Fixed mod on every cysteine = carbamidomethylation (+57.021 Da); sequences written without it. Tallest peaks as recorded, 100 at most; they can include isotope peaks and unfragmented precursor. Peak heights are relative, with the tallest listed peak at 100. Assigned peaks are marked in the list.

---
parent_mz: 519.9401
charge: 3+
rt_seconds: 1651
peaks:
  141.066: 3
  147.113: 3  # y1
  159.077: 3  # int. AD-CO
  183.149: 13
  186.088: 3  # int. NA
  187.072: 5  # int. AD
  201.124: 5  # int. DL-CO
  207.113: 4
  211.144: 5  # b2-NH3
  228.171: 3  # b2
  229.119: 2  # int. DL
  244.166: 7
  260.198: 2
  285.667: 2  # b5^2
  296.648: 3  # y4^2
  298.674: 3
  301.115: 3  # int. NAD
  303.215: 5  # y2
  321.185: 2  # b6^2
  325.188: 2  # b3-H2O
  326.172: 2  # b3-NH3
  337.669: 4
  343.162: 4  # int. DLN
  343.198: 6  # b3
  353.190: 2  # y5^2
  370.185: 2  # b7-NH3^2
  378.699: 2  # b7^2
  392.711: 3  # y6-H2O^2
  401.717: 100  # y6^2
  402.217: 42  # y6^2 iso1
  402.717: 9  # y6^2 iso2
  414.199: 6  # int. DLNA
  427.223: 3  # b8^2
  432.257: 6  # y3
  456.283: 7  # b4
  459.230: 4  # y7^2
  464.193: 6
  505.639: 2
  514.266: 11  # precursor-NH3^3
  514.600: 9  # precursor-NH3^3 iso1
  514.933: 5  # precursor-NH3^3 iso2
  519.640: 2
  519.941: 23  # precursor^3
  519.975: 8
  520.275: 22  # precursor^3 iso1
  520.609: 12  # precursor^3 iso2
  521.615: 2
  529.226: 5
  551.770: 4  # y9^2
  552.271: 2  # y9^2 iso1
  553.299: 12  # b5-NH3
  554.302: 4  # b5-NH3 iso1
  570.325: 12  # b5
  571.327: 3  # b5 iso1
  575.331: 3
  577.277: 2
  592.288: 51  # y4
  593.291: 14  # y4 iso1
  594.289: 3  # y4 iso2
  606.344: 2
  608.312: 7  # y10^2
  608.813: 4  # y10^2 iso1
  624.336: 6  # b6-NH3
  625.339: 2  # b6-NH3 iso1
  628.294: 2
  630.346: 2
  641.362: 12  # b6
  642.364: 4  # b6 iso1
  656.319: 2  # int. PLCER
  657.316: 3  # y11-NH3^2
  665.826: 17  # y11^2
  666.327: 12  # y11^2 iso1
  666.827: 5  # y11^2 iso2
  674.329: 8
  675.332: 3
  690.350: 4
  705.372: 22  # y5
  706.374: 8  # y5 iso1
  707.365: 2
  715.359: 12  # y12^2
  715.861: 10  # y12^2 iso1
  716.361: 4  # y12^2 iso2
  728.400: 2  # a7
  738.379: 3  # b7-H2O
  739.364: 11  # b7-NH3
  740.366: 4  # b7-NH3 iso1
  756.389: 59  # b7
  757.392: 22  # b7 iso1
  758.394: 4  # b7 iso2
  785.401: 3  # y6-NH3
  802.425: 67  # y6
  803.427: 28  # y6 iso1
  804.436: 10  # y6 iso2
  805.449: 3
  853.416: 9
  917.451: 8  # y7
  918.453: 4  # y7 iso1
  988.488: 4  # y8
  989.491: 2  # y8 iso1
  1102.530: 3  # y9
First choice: KVDLNADPLCERK - confident
Theoretical neutral mass: 1556.7981 Da; Precursor mass error: +0.3 ppm; Intensity explained: 89%; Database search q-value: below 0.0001; Protein's organism: Homo sapiens; Precursor neutral mass: 1556.798 Da; Residues the ladder does not order: none

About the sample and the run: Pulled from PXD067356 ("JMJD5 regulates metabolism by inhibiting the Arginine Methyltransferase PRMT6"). The study's record names Homo sapiens and Mus musculus. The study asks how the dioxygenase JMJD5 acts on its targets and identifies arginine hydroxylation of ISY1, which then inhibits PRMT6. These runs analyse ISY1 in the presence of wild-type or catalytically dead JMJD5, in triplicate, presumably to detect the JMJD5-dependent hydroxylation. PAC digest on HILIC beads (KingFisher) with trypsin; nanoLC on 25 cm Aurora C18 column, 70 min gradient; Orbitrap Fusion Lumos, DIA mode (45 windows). Conditions of this sample: genotype: JMJD5 catalytically dead mutant. Digested with trypsin. Which instrument and fragmentation? Orbitrap Fusion Lumos and HCD.